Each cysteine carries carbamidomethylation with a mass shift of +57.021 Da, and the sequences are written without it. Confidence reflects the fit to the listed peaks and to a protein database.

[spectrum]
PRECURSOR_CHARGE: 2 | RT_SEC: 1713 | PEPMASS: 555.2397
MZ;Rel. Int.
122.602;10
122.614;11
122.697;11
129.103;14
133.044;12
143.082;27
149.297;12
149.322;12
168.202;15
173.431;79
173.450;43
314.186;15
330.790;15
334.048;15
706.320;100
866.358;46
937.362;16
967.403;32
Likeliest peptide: AATCGDNCIK, fairly confident
PTMs: only the fixed ones
Molecular formula: C42H72N14O17S2
Mass error: +0.6 ppm
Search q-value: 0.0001
Species: Mus musculus
Peak assignments: {"y6": 706.320, "y7": 866.358, "y8": 967.403, "b2": 143.082, "y1-H2O": 129.103, "Imm-C(cam)": 133.044}

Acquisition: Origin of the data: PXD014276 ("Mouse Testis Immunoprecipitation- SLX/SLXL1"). Sampled organism(s): Mus musculus. Testis lysate IP with SLX/SLXL1 antibody on protein A Dynabeads, on-bead trypsin digestion, C18 desalting, nano LC (C18 50 cm, 180 min gradient), Orbitrap Fusion, data-dependent CID. Sample conditions: material: testis lysate; treatment: SLX/SLXL1 antibody immunoprecipitation. The protein sample was treated with trypsin for digestion. For these spectra the fragmentation method was HCD.